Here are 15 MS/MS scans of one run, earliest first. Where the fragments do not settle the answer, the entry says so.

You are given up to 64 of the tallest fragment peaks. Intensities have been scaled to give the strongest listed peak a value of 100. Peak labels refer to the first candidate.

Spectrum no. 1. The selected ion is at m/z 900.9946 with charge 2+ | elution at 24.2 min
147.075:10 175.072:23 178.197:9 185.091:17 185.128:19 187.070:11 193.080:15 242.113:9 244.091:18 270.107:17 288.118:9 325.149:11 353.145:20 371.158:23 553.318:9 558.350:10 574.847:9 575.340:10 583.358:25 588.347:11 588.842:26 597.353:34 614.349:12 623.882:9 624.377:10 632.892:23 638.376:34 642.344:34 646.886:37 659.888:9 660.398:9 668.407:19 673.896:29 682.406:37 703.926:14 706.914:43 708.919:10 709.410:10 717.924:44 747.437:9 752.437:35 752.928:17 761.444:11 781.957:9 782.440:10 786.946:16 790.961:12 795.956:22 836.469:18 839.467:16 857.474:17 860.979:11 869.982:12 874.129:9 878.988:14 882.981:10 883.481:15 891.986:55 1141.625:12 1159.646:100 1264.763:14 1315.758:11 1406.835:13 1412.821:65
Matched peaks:
193.08,y2
1159.65,y12
1315.76,y13
1412.82,y14
706.91,y14^2
836.47,y17^2
187.07,b2
288.12,b3
642.34,b6
597.35,b11^2
646.89,b12^2
682.41,b13^2
717.92,b14^2
761.44,b15^2
175.07,y2-H2O
1141.63,y12-H2O
270.11,b3-H2O
371.16,b4-H2O
553.32,b10-NH3^2
588.35,b11-H2O^2
588.84,b11-NH3^2
638.38,b12-NH3^2
673.90,b13-NH3^2
708.92,b14-H2O^2
709.41,b14-NH3^2
752.44,b15-H2O^2
752.93,b15-NH3^2
795.96,b16-H2O^2
839.47,b17-H2O^2
614.35,a6
891.99,prec-H2O^2
Peptide: EGTTPK(me2)PK(me2)RAAVAASSSS
Confidence: 0.85
Other contenders: other - 0.15
Matched intensity: 66% | Source protein: Large ribosomal subunit protein eL37 (Rpl37, Q9D823) | Observed mass: 1799.975 Da

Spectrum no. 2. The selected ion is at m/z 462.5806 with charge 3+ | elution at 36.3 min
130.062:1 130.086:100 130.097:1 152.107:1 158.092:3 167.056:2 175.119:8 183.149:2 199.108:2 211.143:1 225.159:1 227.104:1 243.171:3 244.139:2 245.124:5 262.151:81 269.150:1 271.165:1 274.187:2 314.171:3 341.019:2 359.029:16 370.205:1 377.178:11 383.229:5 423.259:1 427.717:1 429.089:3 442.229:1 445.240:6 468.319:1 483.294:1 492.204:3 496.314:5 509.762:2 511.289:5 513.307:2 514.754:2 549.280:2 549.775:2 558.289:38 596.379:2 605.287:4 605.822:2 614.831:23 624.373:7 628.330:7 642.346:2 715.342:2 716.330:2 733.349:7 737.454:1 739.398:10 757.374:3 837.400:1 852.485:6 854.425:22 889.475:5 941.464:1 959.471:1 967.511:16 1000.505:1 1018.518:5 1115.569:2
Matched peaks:
175.12,y1
262.15,y2
377.18,y3
492.20,y4
605.29,y5
733.35,y6
889.48,y7
445.24,y7^2
1018.52,y8
509.76,y8^2
1115.57,y9
558.29,y9^2
614.83,y10^2
271.17,b2
158.09,y1-NH3
244.14,y2-H2O
245.12,y2-NH3
715.34,y6-H2O
1000.51,y8-H2O
549.28,y9-H2O^2
549.78,y9-NH3^2
605.82,y10-H2O^2
130.09,a1
243.17,a2
183.15,internal LP-CO
199.11,internal PE-CO
211.14,internal LP
227.10,internal PE
383.23,internal PEK(me2)
496.31,internal LPEK(me2)
511.29,internal PEK(me2)Q
513.31,internal K(me2)QID
624.37,internal PEK(me2)QI
739.40,internal PEK(me2)QID
Peptide: (me2)-ELPEK(me2)QIDDSR
Confidence: 0.90
Matched intensity: 77% | Observed mass: 1384.720 Da

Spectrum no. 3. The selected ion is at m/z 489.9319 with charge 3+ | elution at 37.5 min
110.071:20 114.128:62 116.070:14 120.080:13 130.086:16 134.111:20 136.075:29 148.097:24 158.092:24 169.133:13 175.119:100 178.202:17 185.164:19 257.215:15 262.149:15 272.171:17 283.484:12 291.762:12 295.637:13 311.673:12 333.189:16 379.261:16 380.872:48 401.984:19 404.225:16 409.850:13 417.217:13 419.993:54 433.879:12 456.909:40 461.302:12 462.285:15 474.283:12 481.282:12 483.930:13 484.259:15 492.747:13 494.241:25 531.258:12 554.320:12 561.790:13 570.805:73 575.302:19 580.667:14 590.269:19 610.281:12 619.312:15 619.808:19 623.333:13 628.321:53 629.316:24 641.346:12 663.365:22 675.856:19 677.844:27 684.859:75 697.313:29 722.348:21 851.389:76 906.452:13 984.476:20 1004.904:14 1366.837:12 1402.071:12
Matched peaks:
175.12,y1
610.28,y4
697.31,y5
984.48,y7
492.75,y7^2
570.81,y8^2
380.87,y8^3
628.32,y9^2
684.86,y10^2
456.91,y10^3
158.09,y1-NH3
561.79,y8-H2O^2
619.31,y9-H2O^2
619.81,y9-NH3^2
675.86,y10-H2O^2
185.16,a2
483.93,prec-H2O^3
484.26,prec-NH3^3
120.08,F immonium
Peptide: VLDK(me2)MK(me2)SFC(cam)QR
Confidence: 0.90
Matched intensity: 41% | Observed mass: 1466.774 Da

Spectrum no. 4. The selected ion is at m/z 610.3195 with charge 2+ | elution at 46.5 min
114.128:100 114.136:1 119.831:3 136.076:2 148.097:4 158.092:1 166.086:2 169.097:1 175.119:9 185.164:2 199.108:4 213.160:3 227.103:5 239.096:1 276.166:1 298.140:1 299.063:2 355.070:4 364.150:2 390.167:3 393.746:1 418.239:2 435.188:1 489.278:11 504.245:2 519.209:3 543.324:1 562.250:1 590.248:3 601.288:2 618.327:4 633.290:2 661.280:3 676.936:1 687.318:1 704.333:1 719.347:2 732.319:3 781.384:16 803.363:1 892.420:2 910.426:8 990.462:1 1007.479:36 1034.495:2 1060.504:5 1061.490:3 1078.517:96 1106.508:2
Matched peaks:
175.12,y1
276.17,y2
418.24,y4
489.28,y5
618.33,y6
781.38,y7
910.43,y8
1007.48,y9
504.25,y9^2
1078.52,y10
213.16,b2
158.09,y1-NH3
892.42,y8-H2O
990.46,y9-NH3
1060.50,y10-H2O
1061.49,y10-NH3
114.13,a1
185.16,a2
169.10,internal AP
199.11,internal PE-CO
227.10,internal PE
298.14,internal APE
364.15,internal YEA
390.17,internal PEY
435.19,internal YEAA
519.21,internal PEYE
590.25,internal PEYEA
661.28,internal PEYEAA
136.08,Y immonium
Peptide: (me2)-LAPEYEAAATR
Confidence: 0.90
Matched intensity: 90% | Source protein: Protein disulfide-isomerase A3 (Pdia3, P27773) | Observed mass: 1218.624 Da

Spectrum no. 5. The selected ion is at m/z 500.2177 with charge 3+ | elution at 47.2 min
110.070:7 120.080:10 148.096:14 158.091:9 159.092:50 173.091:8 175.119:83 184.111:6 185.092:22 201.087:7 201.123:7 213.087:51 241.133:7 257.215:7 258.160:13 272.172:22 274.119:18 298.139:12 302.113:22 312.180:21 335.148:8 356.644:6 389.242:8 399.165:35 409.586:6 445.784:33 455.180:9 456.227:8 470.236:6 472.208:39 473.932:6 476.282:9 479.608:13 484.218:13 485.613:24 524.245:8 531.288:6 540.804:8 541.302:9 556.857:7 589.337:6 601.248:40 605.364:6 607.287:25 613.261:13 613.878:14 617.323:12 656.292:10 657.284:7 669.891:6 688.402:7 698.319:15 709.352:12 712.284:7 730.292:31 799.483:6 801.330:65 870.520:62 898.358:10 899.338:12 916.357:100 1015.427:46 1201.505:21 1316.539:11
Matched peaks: -
Peptide: unidentified
Observed mass: 1497.631 Da

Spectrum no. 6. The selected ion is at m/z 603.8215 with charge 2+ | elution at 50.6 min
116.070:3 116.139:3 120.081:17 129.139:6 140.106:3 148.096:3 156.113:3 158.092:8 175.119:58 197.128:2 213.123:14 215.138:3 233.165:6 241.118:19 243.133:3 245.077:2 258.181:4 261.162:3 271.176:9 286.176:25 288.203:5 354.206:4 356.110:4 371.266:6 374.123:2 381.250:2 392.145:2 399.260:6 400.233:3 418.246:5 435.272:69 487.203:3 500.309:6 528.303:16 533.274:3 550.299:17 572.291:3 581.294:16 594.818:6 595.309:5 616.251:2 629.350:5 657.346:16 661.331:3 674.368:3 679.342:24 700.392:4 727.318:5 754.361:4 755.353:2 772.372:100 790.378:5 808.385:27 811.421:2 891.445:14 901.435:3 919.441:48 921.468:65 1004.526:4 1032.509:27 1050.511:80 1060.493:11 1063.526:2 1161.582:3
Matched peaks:
175.12,y1
288.20,y2
435.27,y3
550.30,y4
679.34,y5
808.39,y6
921.47,y7
1050.51,y8
286.18,b2
399.26,b3
528.30,b4
657.35,b5
772.37,b6
919.44,b7
158.09,y1-NH3
271.18,y2-NH3
418.25,y3-NH3
533.27,y4-NH3
661.33,y5-H2O
790.38,y6-H2O
381.25,b3-H2O
754.36,b6-H2O
755.35,b6-NH3
901.44,b7-H2O
129.14,a1
258.18,a2
371.27,a3
500.31,a4
629.35,a5
891.45,a7
594.82,prec-H2O^2
595.31,prec-NH3^2
215.14,internal EL-CO
233.17,internal FI-CO
243.13,internal EL
245.08,internal ED
261.16,internal FI
392.15,internal EDF
487.20,internal LEED
120.08,F immonium
Peptide: (me2)-KELEEDFIR
Confidence: 0.85
Other contenders: other - 0.15
Matched intensity: 83% | Source protein: Coactosin-like protein (Cotl1, Q9CQI6) | Observed mass: 1205.628 Da

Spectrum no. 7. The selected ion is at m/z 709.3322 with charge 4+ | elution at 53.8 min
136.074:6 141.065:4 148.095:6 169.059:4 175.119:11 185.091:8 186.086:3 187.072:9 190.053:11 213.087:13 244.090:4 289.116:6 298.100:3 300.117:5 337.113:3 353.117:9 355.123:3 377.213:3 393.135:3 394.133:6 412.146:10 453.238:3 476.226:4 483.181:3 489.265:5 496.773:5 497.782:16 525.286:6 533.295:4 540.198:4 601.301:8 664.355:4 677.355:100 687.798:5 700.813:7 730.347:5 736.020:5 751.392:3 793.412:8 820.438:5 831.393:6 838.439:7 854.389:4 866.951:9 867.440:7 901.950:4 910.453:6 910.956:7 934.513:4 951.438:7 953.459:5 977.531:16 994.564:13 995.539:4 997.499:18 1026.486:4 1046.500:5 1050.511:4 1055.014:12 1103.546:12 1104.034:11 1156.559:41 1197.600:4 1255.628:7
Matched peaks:
175.12,y1
377.21,y3
601.30,y5
730.35,y6
831.39,y7
1156.56,y10
1255.63,y11
793.41,y14^2
866.95,y15^2
910.45,y16^2
997.50,y18^2
1055.01,y19^2
1103.55,y20^2
736.02,y20^3
187.07,b2
901.95,y16-NH3^2
1046.50,y19-NH3^2
169.06,b2-H2O
298.10,b3-H2O
355.12,b4-H2O
412.15,b5-H2O
483.18,b6-H2O
540.20,b7-H2O
186.09,internal GGA
300.12,internal PDS
910.96,y16^2 iso1
Peptide: EGEGGAGAPDSSSFSSK(me2)VPEVTESHTTR
Confidence: 0.85
Other contenders: other - 0.15
Matched intensity: 39% | Source protein: Microtubule-associated protein 1A (Map1a, Q9QYR6) | Observed mass: 2833.300 Da

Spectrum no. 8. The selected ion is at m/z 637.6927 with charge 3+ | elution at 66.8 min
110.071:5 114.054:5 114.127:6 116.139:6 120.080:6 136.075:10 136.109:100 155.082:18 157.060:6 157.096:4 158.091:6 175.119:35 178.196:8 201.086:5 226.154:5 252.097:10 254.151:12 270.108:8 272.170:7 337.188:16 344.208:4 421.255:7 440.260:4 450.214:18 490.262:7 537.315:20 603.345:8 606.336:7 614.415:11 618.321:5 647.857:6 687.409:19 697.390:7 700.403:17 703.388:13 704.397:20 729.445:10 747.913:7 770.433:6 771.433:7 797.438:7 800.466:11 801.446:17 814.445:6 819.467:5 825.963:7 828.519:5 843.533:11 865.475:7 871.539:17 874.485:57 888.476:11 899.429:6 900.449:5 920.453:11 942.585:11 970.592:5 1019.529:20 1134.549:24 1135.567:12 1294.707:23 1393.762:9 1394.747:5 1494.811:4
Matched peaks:
175.12,y1
421.26,y3
920.45,y7
1019.53,y8
1134.55,y9
1294.71,y10
647.86,y10^2
1393.76,y11
697.39,y11^2
1494.81,y12
747.91,y12^2
797.44,y13^2
825.96,y14^2
874.49,y15^2
158.09,y1-NH3
865.48,y15-H2O^2
136.11,a1
155.08,internal PG
157.10,internal GV
254.15,internal PGV
614.42,internal PGVTVK(me2+4)
120.08,F immonium
Peptide: (me2+4)-MPGVTVK(me2+4)DVNQQEFVR
Confidence: 0.90
Matched intensity: 50% | Source protein: Small ribosomal subunit protein eS19 (Rps19, Q9CZX8) | Observed mass: 1910.056 Da

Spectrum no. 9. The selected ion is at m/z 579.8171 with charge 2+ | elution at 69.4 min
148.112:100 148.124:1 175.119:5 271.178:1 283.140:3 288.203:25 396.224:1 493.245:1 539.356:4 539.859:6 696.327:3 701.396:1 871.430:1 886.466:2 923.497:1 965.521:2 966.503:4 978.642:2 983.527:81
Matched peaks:
175.12,y1
288.20,y2
701.40,y6
886.47,y8
983.53,y9
871.43,b8
271.18,y2-NH3
965.52,y9-H2O
966.50,b9-H2O
148.11,a1
283.14,internal PGQ
396.22,internal PGQL
Peptide: (me2)-FPGQLNADLR
Confidence: 0.90
Matched intensity: 93% | Observed mass: 1157.620 Da

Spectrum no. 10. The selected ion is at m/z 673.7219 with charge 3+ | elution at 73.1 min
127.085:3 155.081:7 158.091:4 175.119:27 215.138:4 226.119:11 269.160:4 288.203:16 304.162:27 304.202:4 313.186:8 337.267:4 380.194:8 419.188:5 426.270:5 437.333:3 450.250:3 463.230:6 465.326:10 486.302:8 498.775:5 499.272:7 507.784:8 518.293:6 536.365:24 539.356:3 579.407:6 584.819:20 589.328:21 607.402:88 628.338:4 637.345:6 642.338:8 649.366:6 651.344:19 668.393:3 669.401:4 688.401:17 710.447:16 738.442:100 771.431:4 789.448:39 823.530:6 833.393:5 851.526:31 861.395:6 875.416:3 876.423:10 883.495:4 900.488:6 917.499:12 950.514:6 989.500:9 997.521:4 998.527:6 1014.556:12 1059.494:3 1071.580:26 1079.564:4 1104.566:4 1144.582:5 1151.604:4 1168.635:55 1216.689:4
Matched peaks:
175.12,y1
288.20,y2
518.29,y4
589.33,y5
688.40,y6
789.45,y7
917.50,y8
1014.56,y9
507.78,y9^2
1071.58,y10
1168.64,y11
584.82,y11^2
337.27,b3
465.33,b5
536.37,b6
607.40,b7
304.20,b7^2
738.44,b8
851.53,b9
426.27,b9^2
158.09,y1-NH3
771.43,y7-H2O
900.49,y8-NH3
450.25,y8-H2O^2
997.52,y9-NH3
498.78,y9-H2O^2
499.27,y9-NH3^2
1151.60,y11-NH3
437.33,a5
579.41,a7
710.45,a8
823.53,a9
127.09,internal PG-CO
155.08,internal PG
226.12,internal PQ
380.19,internal PGPQ
Peptide: (me2+4)-SGK(me2+4)GAAAMIPGPQTVATEIR
Confidence: 0.90
Matched intensity: 77% | Source protein: Band 4.1-like protein 1 (Epb41l1, Q9Z2H5) | Observed mass: 2018.144 Da

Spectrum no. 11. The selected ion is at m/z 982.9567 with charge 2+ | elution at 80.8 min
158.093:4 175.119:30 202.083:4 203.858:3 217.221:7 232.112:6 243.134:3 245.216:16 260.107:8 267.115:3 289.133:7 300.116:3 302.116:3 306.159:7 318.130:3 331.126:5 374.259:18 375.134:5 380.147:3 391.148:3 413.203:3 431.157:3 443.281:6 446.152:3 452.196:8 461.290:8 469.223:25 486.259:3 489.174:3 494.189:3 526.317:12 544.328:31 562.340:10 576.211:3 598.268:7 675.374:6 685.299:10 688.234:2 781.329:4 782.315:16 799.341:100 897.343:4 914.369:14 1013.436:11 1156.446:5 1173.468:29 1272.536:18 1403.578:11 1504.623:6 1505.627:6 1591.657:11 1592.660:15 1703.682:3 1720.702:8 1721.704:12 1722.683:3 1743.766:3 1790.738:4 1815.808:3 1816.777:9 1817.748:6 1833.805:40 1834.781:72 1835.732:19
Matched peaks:
175.12,y1
306.16,y2
469.22,y3
598.27,y4
685.30,y5
799.34,y6
914.37,y7
1013.44,y8
1173.47,y9
1272.54,y10
1403.58,y11
1504.62,y12
1591.66,y13
1720.70,y14
245.22,b2
374.26,b3
461.29,b4
562.34,b5
158.09,y1-NH3
289.13,y2-NH3
452.20,y3-NH3
781.33,y6-H2O
782.32,y6-NH3
897.34,y7-NH3
1156.45,y9-NH3
1703.68,y14-NH3
443.28,b4-H2O
544.33,b5-H2O
675.37,b6-H2O
217.22,a2
202.08,internal NS
232.11,internal VC(cam)-CO
243.13,internal LE
260.11,internal VC(cam)
318.13,internal EST
331.13,internal NSE
375.13,internal C(cam)VD
380.15,internal SEY
391.15,internal MVC(cam)
446.15,internal DNSE
489.17,internal C(cam)VDN
494.19,internal NSEY
1505.63,y12 iso1
1592.66,y13 iso1
1721.70,y14 iso1
Peptide: (me2+4)-VLESTMVC(cam)VDNSEYMR
Confidence: 0.90
Matched intensity: 72% | Source protein: 26S proteasome non-ATPase regulatory subunit 4 (Psmd4, O35226) | Observed mass: 1963.899 Da

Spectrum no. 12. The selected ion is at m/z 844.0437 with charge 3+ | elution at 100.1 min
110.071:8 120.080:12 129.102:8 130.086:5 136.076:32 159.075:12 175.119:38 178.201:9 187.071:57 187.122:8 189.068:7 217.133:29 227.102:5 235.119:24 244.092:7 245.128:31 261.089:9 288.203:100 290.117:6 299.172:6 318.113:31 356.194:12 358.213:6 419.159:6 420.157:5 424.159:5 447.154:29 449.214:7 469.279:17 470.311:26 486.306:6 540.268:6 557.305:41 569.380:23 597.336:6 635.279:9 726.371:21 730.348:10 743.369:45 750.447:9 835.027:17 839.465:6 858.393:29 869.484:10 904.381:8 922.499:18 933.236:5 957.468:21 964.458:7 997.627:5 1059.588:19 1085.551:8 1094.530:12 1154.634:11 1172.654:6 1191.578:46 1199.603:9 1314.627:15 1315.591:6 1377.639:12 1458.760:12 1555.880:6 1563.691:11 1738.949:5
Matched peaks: -
Peptide: unknown
Observed mass: 2529.109 Da

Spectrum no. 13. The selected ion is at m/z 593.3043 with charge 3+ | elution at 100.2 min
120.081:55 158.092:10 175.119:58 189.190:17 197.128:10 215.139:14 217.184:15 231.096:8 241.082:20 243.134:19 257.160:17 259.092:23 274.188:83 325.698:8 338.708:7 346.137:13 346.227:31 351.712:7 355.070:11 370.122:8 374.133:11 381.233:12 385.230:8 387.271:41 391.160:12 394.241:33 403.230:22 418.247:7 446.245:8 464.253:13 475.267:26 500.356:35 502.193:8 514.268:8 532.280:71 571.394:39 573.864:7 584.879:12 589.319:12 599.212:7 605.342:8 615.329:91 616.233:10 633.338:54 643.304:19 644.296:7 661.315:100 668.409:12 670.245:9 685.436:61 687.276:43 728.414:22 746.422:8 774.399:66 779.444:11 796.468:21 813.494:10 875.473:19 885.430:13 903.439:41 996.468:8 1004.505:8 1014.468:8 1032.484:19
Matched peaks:
175.12,y1
274.19,y2
403.23,y3
661.32,y5
774.40,y6
903.44,y7
1032.48,y8
217.18,b2
346.23,b3
475.27,b4
633.34,b6
746.42,b7
875.47,b8
1004.51,b9
158.09,y1-NH3
257.16,y2-NH3
514.27,y4-H2O
643.30,y5-H2O
644.30,y5-NH3
885.43,y7-H2O
1014.47,y8-H2O
615.33,b6-H2O
728.41,b7-H2O
189.19,a2
605.34,a6
197.13,internal TL-H2O
215.14,internal TL
231.10,internal EE-CO
241.08,internal EE-H2O
243.13,internal IE
259.09,internal EE
Peptide: (me2+4)-AIEEGTLEEIEEEVR
Confidence: 0.90
Matched intensity: 58% | Source protein: SWI/SNF-related matrix-associated actin-dependent regulator of chromatin subfamily A member 4 (Smarca4, Q3TKT4) | Observed mass: 1776.891 Da

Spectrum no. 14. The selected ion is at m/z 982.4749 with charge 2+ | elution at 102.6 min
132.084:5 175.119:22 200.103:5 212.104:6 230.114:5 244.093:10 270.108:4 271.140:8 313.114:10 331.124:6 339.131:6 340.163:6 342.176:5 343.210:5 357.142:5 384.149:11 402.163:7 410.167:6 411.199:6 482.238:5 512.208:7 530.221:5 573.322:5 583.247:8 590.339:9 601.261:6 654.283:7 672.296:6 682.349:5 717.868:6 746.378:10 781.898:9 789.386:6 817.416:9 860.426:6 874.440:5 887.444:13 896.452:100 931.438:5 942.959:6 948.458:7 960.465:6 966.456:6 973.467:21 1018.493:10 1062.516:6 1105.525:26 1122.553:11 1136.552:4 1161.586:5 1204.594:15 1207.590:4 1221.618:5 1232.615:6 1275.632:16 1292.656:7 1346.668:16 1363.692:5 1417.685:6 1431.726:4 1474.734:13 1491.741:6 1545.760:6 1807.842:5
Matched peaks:
175.12,y1
590.34,y5
1122.55,y11
1221.62,y12
1292.66,y13
1363.69,y14
682.35,y14^2
717.87,y15^2
1491.74,y16
746.38,y16^2
781.90,y17^2
817.42,y18^2
896.45,y20^2
244.09,b3
331.12,b4
402.16,b5
530.22,b7
601.26,b8
672.30,b9
789.39,y7-NH3
860.43,y8-NH3
1018.49,y10-NH3
1105.53,y11-NH3
1204.59,y12-NH3
1275.63,y13-NH3
1346.67,y14-NH3
1474.73,y16-NH3
1545.76,y17-NH3
887.44,y20-H2O^2
313.11,b4-H2O
384.15,b5-H2O
512.21,b7-H2O
583.25,b8-H2O
654.28,b9-H2O
973.47,prec-H2O^2
200.10,internal AAG
212.10,internal ASA-H2O
230.11,internal ASA
271.14,internal AAGA
Peptide: GDASAAGAAAVSSAASETGTRR
Confidence: 0.99
Matched intensity: 77% | Source protein: Scaffold attachment factor B1 (Safb, D3YXK2) | Observed mass: 1962.935 Da

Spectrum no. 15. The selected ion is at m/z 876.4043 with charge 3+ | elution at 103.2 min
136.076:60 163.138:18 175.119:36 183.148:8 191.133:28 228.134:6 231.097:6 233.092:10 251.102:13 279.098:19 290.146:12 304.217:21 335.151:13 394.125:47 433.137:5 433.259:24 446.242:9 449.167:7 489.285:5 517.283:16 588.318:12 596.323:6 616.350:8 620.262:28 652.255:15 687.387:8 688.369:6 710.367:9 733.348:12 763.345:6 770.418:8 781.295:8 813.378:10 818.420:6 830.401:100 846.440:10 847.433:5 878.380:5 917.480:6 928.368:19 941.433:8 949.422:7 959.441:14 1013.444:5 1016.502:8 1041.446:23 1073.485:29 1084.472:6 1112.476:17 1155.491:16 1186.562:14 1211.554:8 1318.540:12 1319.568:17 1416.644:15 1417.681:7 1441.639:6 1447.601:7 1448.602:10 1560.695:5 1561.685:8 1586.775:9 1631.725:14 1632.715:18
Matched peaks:
175.12,y1
290.15,y2
620.26,y5
733.35,y6
830.40,y7
959.44,y8
1073.49,y9
1186.56,y10
1416.64,y12
1586.78,y14
1016.50,y18^2
279.10,b2
394.13,b3
1041.45,b9
1112.48,b10
1211.55,b11
1441.64,b13
813.38,y7-NH3
941.43,y8-H2O
251.10,a2
1013.44,a9
228.13,internal LN
231.10,internal TE
433.14,internal DDMA
446.24,internal SAMK(me2)
136.08,Y immonium
Peptide: YDDMASAMK(me2)AVTELNEPLSNEDR
Confidence: 0.85
Other contenders: other - 0.15
Matched intensity: 56% | Source protein: 14-3-3 protein eta (Ywhah, P68510) | Observed mass: 2626.191 Da

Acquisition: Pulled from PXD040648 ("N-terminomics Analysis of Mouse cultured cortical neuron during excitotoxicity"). This one is from Mus musculus. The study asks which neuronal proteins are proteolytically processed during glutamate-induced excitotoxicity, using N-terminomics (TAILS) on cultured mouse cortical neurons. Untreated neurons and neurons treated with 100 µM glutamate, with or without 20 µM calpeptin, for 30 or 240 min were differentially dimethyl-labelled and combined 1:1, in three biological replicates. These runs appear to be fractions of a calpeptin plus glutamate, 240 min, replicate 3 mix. RIPA lysates, acetone precipitation, reduction/alkylation, light/heavy formaldehyde dimethylation, 1:1 mixing, trypsin digestion, polyglycerol-aldehyde negative selection of N-terminal peptides (TAILS), SDB-RPS desalting, fractionation, LC-MS/MS on LTQ-Orbitrap. Experimental condition: strain: C57BL/6; material: primary cortical neurons (embryonic, 7 days in vitro); medium: neurobasal medium with B27; extract: N-terminal peptide enrichment (TAILS); fraction: fraction 1. The peptides result from digestion with trypsin. The spectra come from LTQ Orbitrap, and fragmentation was by HCD.